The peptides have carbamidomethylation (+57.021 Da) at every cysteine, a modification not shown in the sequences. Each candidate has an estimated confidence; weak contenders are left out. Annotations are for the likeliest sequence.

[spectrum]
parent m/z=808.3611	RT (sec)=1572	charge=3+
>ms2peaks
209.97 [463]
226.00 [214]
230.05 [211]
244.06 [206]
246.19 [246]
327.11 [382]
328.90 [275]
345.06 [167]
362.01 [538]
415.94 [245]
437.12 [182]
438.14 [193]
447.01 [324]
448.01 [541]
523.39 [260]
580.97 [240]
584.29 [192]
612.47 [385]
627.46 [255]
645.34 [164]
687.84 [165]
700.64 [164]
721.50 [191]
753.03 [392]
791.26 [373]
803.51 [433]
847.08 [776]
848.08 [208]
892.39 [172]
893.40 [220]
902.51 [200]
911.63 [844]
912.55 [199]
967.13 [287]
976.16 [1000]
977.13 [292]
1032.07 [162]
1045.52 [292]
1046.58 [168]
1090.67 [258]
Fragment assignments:
  226.00 b_2-H2O
  244.06 b_2
  246.19 y_2
  327.11 b_3-H2O
  345.06 b_3
  523.39 y_10++
  580.97 y_11++
  584.29 b_5-H2O
  645.34 y_12++
  753.03 y_14++
  803.51 y_15++
  847.08 y_16++
  902.51 y_17-H2O++ or b_8-NH3
  911.63 y_17++
  967.13 y_18-H2O++
  976.16 y_18++
  1045.52 y_10
  1046.58 y_10 isotope
  1090.67 y_20++
Ranked matches:
1. ENTQEESTSQEN[Deamidated]GGAKVEEEVK | 95%
Modified residues: deamidation on N12
Elemental formula: C96H155N27O46
Monoisotopic mass: 2422.0620 Da
Matched intensity: 54%
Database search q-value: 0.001
Source protein: Nuclear protein STH1/NPS1 (STH1, P32597)
Residues: 1164-1185
Residues whose order the peaks leave open: E1-N2, S9-Q10, G13-E20, V21-K22

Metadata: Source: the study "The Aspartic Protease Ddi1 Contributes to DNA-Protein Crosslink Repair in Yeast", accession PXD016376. Organism: Saccharomyces cerevisiae. Experimental condition: material: chromatin fraction. Protein digestion was performed with trypsin. The fragmentation method was HCD, and the measurements were made on Orbitrap Fusion. Expect fragment mass errors of up to 0.5 m/z.